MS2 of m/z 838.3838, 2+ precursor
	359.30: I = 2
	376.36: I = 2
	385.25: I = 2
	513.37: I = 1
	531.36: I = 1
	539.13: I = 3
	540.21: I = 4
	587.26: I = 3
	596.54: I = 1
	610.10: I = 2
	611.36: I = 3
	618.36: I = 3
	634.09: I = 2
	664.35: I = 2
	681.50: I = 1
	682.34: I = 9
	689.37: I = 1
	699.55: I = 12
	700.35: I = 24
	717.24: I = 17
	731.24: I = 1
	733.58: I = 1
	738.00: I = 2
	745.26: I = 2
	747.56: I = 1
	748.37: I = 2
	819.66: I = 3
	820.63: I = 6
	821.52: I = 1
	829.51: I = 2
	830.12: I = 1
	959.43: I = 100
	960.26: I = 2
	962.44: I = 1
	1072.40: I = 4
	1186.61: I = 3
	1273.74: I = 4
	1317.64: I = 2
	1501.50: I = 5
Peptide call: GESESNIPEDC[Carbamidomethyl]VAIR
Probability correct: 0.99
Modified residues: carbamidomethylation on C11
Molecular formula: C67H110N20O28S
Calculated monoisotopic mass: 1674.7519 Da
Precursor error: +0.7 ppm
Explained intensity: 76%
Backbone bonds with an ion: 7 of 14
Explained peaks: 359.30 y3+, 587.26 b6-NH3+, 618.36 y5+, 699.55 b7-H2O+, 700.35 b7-NH3+, 717.24 b7+, 829.51 precursor-H2O++, 959.43 y8+, 960.26 y8+ M+1, 1072.40 y9+, 1186.61 y10+, 1273.74 y11+, 1317.64 b12+, 1501.50 b14+

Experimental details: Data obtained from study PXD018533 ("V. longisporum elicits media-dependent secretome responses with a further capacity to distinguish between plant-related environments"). This one is from Verticillium longisporum. The sample: strain: Vl43; material: culture supernatant (exoproteome); medium: simulated xylem medium; time: 4 days in test medium after 4 days pre-culture. The proteins underwent trypsin digestion. For these measurements the instrument was LTQ Orbitrap Velos and fragmentation was done by CID. Low-resolution MS/MS; allow 0.5 m/z on fragment masses.